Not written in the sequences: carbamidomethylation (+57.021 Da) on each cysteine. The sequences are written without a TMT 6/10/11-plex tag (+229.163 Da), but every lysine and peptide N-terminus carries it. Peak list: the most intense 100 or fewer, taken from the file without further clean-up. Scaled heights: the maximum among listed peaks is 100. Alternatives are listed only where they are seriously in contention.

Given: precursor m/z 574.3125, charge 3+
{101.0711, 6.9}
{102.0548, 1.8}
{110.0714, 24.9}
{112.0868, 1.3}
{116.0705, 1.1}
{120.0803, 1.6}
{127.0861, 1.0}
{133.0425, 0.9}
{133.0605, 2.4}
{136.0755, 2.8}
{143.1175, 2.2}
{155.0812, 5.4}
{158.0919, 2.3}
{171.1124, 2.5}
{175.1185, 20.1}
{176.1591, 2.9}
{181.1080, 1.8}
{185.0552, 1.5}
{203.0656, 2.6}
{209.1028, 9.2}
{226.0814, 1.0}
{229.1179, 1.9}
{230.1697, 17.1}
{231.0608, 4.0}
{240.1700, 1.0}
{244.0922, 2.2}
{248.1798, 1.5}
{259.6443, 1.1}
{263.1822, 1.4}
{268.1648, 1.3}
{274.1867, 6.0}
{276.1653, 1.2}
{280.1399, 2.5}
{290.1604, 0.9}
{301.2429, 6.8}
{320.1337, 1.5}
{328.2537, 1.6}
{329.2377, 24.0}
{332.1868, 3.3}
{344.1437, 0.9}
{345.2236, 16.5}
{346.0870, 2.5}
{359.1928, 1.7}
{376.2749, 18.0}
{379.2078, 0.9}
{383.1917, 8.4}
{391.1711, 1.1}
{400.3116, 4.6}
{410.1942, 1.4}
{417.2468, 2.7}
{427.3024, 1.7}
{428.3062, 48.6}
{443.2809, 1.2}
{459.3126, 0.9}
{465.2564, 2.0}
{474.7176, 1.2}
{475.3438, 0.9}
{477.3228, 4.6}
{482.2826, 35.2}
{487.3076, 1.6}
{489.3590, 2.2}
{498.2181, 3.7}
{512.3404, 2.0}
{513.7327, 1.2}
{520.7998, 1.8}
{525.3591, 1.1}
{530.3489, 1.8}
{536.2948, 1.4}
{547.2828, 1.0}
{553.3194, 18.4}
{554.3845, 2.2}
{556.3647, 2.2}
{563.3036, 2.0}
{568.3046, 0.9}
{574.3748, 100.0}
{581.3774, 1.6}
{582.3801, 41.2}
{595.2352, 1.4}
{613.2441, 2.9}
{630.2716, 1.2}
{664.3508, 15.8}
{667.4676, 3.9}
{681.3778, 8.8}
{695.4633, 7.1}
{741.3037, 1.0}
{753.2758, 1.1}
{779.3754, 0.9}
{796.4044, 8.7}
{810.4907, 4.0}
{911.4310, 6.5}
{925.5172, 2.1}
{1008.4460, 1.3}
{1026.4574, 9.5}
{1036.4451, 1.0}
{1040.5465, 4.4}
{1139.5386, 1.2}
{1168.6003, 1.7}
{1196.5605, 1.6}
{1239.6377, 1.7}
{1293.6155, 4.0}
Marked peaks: Q immonium at 101.0711 | H immonium at 110.0714 | R-NH3 immonium at 112.0868 | int(PG-CO) at 127.0861 | int(GL-CO) at 143.1175 | int(PG) at 155.0812 | y1-NH3 at 158.0919 | int(GL) at 171.1124 | y1 at 175.1185 | int(AH-CO) at 181.1080 | int(DD-CO) at 203.0656 | int(AH) at 209.1028 | int(LD) at 229.1179 | whole tag at 230.1697 | int(DD) at 231.0608 | int(DQ) at 244.0922 | int(PGL) at 268.1648 | y2 at 274.1867 | int(AHA) at 280.1399 | a1 at 301.2429 | b1 at 329.2377 | int(LDD) at 344.1437 | y3 at 345.2236 | int(DDD) at 346.0870 | int(AHAV) at 379.2078 | int(PGLD) at 383.1917 | a2 at 400.3116 | b2 at 428.3062 | y4-NH3 at 465.2564 | y4 at 482.2826 | int(PGLDD) at 498.2181 | y9²⁺ at 513.7327 | b3 at 525.3591 | y5-NH3 at 536.2948 | y5 at 553.3194 | a4 at 554.3845 | precursor-H2O³⁺ at 568.3046 | b4 at 582.3801 | int(PGLDDD) at 613.2441 | y6-NH3 at 664.3508 | a5 at 667.4676 | y6 at 681.3778 | b5 at 695.4633 | y7-NH3 at 779.3754 | y7 at 796.4044 | b6 at 810.4907 | y8 at 911.4310 | b7 at 925.5172 | y9-H2O at 1008.4460 | y9 at 1026.4574 | b8 at 1040.5465 | y10 at 1139.5386 | b9 at 1168.6003 | y11 at 1196.5605 | b10 at 1239.6377 | y12 at 1293.6155
First choice: VVPGLDDDQAHAVR (high, 99%)
Modifications: only the fixed ones
Formula: C71[13C]4H122N21[15N]O24
Monoisotopic mass: 1719.9107 Da
Precursor error: +2.9 ppm
Intensity explained: 69%
Backbone bonds with an ion: 13 of 13
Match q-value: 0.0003
Neutral mass: 1719.916 Da
Order not shown by the fragments: none

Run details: The sample was sourced from Nematostella vectensis. Sample details: material: decellularized mesoglea (extracellular matrix). Digestion enzyme: trypsin. The mass spectrometer used for acquisition was Q Exactive.